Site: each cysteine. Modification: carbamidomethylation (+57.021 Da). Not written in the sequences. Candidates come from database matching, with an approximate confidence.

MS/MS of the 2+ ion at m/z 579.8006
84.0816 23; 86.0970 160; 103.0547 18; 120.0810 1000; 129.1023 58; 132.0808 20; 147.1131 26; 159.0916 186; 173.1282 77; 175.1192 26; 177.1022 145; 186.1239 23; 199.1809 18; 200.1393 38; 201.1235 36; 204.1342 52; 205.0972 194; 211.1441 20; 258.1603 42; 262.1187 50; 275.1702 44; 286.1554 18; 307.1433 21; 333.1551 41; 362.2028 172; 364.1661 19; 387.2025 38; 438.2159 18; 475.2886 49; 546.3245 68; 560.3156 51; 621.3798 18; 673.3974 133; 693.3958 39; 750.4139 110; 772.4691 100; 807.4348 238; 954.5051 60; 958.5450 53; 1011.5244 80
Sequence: FGFGGFAISAGK
Est. probability: 99%
Could also be: none
Modifications: none | Precursor error: -0.3 ppm | Explained intensity: 77% | Protein match: ATP-dependent RNA helicase DDX42 (DDX42, Q86XP3) | Organism: Homo sapiens
Assigned peaks: 147.1131 = y1 +K | 204.1342 = y2 +G | 275.1702 = y3 +A | 362.2028 = y4 +S | 475.2886 = y5 +I | 546.3245 = y6 +A | 693.3958 = y7 +F | 750.4139 = y8 +G | 807.4348 = y9 +G | 954.5051 = y10 +F | 1011.5244 = y11 +G | 205.0972 = b2 +FG | 129.1023 = y1-18 | 186.1239 = y2-18 | 177.1022 = a2 | 173.1282 = int(IS-28) | 201.1235 = int(IS) | 262.1187 = int(GFG) | 333.1551 = int(GGFA) | 84.0816 = immonium K-17 | 86.0970 = immonium L/I | 120.0810 = immonium F

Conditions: The analysed material came from Homo sapiens. The sample: run type: fraction series; strain: Hep3B; material: cells; health: hepatocellular carcinoma; method: Q Exactive, data-dependent LC-MS/MS; fraction: fraction 19. Fragmentation was carried out by HCD.